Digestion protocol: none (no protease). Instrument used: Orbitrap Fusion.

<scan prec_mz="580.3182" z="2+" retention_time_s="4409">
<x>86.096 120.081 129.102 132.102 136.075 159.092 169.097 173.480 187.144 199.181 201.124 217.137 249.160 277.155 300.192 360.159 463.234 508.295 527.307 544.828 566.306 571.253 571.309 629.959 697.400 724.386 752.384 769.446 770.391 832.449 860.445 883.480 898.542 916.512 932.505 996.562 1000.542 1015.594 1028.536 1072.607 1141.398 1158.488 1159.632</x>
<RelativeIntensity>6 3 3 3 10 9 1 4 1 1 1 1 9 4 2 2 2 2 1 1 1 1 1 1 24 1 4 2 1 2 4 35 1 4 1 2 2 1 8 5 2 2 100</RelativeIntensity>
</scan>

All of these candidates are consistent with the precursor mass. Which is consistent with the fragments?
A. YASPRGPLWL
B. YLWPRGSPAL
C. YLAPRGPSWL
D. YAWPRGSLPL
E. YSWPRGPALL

Pick B, YLWPRGSPAL.

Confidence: 0.99
Fragment assignments: {"86.096": "immonium L/I", "132.102": "y1", "136.075": "immonium Y", "159.092": "immonium W", "169.097": "internal-PA", "249.160": "a2", "277.155": "b2", "300.192": "y3", "463.234": "b3", "566.306": "internal-PRGSPA", "571.309": "p-H2O²⁺", "697.400": "y7", "832.449": "a7", "860.445": "b7", "883.480": "y8", "996.562": "y9", "1000.542": "a9", "1028.536": "b9", "1159.632": "p"}